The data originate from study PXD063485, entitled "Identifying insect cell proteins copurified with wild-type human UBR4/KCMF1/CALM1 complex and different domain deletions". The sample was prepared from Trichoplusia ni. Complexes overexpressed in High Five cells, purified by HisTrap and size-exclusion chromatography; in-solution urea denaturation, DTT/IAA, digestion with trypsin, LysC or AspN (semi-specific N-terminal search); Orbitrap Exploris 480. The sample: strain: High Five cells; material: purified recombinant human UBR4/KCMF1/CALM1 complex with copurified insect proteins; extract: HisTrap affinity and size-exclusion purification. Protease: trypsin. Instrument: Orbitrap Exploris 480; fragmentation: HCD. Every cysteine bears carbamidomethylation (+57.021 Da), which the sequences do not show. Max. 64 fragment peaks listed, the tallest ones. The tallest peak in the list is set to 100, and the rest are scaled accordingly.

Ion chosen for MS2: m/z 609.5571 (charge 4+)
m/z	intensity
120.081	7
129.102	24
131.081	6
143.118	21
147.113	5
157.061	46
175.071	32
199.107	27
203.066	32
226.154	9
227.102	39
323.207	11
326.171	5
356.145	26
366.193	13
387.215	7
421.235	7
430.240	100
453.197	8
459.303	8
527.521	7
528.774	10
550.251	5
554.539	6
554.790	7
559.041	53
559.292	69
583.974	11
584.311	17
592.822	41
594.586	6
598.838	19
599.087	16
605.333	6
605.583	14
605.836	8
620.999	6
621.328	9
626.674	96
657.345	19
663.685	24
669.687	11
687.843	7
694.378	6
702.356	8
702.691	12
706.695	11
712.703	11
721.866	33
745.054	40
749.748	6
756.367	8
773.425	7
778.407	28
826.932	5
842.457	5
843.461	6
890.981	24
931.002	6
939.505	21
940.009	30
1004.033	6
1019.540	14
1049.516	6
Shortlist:
1. SDPEEPPKLEEPLDERDGRVK (confidence 0.99)
Mods: none; Formula: C103H167N29O39; Mass error: +0.7 ppm; Matched intensity: 72%; From protein: Chromodomain-helicase-DNA-binding protein Mi-2 homolog isoform X1 (LOC113504594, A0A7E5WPT3); Species: Trichoplusia ni; Precursor neutral mass: 2434.199 Da; Order not fixed by the main ion series: S1-D2, P12-D14, E15-D17, G18-V20
Fragment ions: 147.11 (y1), 459.30 (y4), 430.24 (y7++), 592.82 (y10++), 657.35 (y11++), 721.87 (y12++), 778.41 (y13++), 842.46 (y14++), 890.98 (y15++), 939.51 (y16++), 626.67 (y16+++), 1004.03 (y17++), 669.69 (y17+++), 712.70 (y18+++), 745.05 (y19+++), 559.04 (y19++++), 203.07 (b2), 129.10 (y1-H2O), 421.24 (y7-H2O++), 584.31 (y10-NH3++), 931.00 (y16-NH3++), 175.07 (a2), 199.11 (internal PE-CO), 226.15 (internal PK), 227.10 (internal PE), 323.21 (internal PPK), 326.17 (internal PLD), 356.15 (internal PEE), 453.20 (internal PEEP), 550.25 (internal PEEPP), 694.38 (internal PPKLEE), 559.29 (y19++++ iso1), 940.01 (y16++ iso1)